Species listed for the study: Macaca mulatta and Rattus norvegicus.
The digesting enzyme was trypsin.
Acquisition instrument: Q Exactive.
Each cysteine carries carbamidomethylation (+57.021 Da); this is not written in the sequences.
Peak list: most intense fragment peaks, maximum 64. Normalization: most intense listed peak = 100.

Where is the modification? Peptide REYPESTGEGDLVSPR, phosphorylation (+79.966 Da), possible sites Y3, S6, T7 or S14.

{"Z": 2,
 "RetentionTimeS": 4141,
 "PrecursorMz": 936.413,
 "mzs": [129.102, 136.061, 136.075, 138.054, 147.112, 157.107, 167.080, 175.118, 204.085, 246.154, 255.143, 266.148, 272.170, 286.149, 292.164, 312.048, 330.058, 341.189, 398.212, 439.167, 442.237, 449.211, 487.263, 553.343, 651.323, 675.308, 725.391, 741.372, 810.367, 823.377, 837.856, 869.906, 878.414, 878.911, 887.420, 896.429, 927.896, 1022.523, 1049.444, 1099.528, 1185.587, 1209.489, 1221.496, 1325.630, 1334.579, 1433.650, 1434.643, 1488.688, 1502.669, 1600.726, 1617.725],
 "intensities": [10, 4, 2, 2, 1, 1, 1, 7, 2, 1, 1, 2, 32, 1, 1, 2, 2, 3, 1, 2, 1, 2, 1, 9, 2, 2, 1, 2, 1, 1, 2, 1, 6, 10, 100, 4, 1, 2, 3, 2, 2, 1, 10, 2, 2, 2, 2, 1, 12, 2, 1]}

The position is S14, as in REYPESTGEGDLVS(ph)PR. On the basis of y5 at 651.323, b9 at 1049.444 and b11 at 1221.496, the site that fits is S14, not T7. Supporting ion data: y5 at 651.323, b9 at 1049.444 and b11 at 1221.496. Fit: S14, not S6. A fit to b5 at 675.308, b9 at 1049.444 and b11 at 1221.496 is obtained with S14 and not with Y3.

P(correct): 0.99
Ions assigned: y1 at 175.118; y2 at 272.170; y3 at 439.167; y5 at 651.323; b2 at 286.149; b3 at 449.211; b5 at 675.308; b9 at 1049.444; b11 at 1221.496; b12 at 1334.579; b13 at 1433.650; y1-H2O at 157.107; y2-NH3 at 255.143; y3-H3PO4 at 341.189; y5-H3PO4 at 553.343; y7-H3PO4 at 725.391; y11-H3PO4 at 1099.528; y13-H3PO4 at 1325.630; y14-H3PO4 at 1488.688; y15-H3PO4 at 1617.725; b14-H3PO4 at 1502.669; precursor-H3PO4²⁺ at 887.420; precursor-NH3²⁺ at 927.896; immonium Y at 136.075; b13 13C at 1434.643